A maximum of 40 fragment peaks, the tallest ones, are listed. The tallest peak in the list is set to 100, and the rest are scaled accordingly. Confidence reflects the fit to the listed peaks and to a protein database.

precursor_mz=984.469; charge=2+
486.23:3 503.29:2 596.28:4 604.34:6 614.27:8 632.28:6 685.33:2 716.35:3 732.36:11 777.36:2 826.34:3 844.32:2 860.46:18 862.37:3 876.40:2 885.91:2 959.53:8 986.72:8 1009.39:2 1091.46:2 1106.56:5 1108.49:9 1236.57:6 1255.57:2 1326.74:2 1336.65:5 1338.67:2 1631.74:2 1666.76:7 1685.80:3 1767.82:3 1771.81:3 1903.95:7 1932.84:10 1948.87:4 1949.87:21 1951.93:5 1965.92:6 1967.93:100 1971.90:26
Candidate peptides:
1) SLTNSETEM[+15.9949]VQQTQSLR, probability 0.99
PTMs: oxidation on M9
Formula: C78H134N24O33S
Monoisotopic mass: 1966.9266 Da
Matched intensity: 57%
Cleavages seen: 8 of 16
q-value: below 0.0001
Observed mass: 1966.923 Da
Assignments: internal QQTQ = 486.23 | y4 = 503.29 | y5 = 604.34 | b6-H2O = 614.27 | b6 = 632.28 | y7 = 860.46 | b8 = 862.37 | y8 = 959.53 | b9 = 1009.39 | b10-NH3 = 1091.46 | y9 = 1106.56 | b10 = 1108.49 | y11 = 1336.65 | y14 = 1666.76 | y15 = 1767.82 | precursor = 1967.93

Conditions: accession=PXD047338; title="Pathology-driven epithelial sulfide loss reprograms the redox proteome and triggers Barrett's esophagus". The sample derives from Homo sapiens. Biopsies lysed in HEN buffer with NBF-Cl; persulfidated proteins enriched (dimedone-based switch) or total proteome after methanol/chloroform precipitation; trypsin digestion, HLB desalting; nanoLC C18 gradient, timsTOF Pro 2 PASEF DDA; PEAKS Online. Recorded for this sample: material: esophageal biopsy. Digestion protease: trypsin. The peptides were measured on timsTOF Pro 2.